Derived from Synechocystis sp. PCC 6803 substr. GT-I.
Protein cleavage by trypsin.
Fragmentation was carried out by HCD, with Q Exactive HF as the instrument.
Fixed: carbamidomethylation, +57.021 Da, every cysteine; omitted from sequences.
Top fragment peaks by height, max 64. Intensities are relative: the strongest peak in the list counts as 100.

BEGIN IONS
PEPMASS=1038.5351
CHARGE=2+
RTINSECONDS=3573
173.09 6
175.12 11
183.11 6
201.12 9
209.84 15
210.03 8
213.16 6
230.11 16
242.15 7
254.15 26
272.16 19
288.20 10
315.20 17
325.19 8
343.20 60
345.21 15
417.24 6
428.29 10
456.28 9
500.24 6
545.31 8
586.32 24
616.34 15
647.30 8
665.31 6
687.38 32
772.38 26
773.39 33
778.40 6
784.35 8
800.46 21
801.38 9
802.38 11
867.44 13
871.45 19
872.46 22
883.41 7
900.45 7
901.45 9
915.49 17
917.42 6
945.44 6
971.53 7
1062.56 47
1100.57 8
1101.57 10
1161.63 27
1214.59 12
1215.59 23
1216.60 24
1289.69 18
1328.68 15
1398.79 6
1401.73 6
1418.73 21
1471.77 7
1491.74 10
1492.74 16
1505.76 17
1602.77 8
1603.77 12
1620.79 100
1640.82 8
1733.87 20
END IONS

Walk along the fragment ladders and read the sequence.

With m/z 1038.5351 and charge 2+, the precursor has a neutral mass of 2075.056 Da.

The y-ion series, read from the C-terminus, with a start of 19.018 (water plus a proton):
y1 175.12: +156.10 = R
y2 288.20: +113.08 = L/I
y3 417.24: +129.04 = E
y4 545.31: +128.07 = Q
y5 616.34: +71.03 = A
y6 687.38: +71.04 = A
y7 800.46: +113.08 = L/I
y8 915.49: +115.03 = D
y9 1062.56: +147.07 = F
y10 1161.63: +99.07 = V
y11 1289.69: +128.06 = Q
y12 1418.73: +129.04 = E
y13 1505.76: +87.03 = S
y14 1620.79: +115.03 = a mass that would fit D
y15 1733.87: +113.08 = L/I
What remains between the final y ion and the whole peptide (MH+)? 342.19 = a gap consistent with R + W

b series, read from the N-terminus, starting from a proton (1.007):
b2 201.12: +200.11 = a gap consistent with L/I + S, or T + V
b3 272.16: +71.04 = A
b4 343.20: +71.04 = A
b5 456.28: +113.08 = L/I

Sequence with mass gaps: {200.11}AAL{115.03}SEQVFDLAAQELR. Mass does not tell L from I, so L stands for either.

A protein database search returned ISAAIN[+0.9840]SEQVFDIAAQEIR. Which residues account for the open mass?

IS weighs 200.116, for the gap of 200.11.
N[+0.9840] weighs 115.027, for the gap of 115.03.
Whole peptide: calculated 2075.053 Da, measured 2075.056.

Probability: 99%
Ions assigned:
  175.12 y1
  183.11 b2-H2O
  201.12 b2
  230.11 internal SAA
  254.15 b3-H2O
  272.16 b3
  288.20 y2
  315.20 a4
  325.19 b4-H2O
  343.20 b4
  417.24 y3
  428.29 a5
  456.28 b5
  545.31 y4
  616.34 y5
  687.38 y6
  800.46 y7
  802.38 y14-NH3²⁺
  867.44 y15²⁺
  915.49 y8
  1062.56 y9
  1161.63 y10
  1289.69 y11
  1418.73 y12
  1505.76 y13
  1602.77 y14-H2O
  1603.77 y14-NH3
  1620.79 y14
  1733.87 y15